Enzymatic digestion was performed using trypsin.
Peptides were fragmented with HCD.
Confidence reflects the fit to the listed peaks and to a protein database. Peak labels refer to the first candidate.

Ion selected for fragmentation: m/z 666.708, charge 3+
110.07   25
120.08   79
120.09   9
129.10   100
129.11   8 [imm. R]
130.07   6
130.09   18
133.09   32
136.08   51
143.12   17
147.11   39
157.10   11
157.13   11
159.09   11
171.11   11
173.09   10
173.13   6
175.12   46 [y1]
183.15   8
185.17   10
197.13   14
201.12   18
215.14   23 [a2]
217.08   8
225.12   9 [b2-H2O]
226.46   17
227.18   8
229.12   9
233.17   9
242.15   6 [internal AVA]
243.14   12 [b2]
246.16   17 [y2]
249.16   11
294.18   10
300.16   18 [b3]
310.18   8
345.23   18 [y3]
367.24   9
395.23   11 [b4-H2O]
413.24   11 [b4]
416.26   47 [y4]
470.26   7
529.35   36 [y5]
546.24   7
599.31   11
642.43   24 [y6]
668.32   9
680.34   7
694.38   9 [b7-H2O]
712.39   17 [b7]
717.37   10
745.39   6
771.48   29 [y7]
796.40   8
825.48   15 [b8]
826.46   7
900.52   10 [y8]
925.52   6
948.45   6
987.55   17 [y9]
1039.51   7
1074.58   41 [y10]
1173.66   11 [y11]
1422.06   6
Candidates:
* ELGLIDAIVSSEELLAVAR, 99%
Calculated monoisotopic mass: 1997.1045 Da | Intensity explained: 39% | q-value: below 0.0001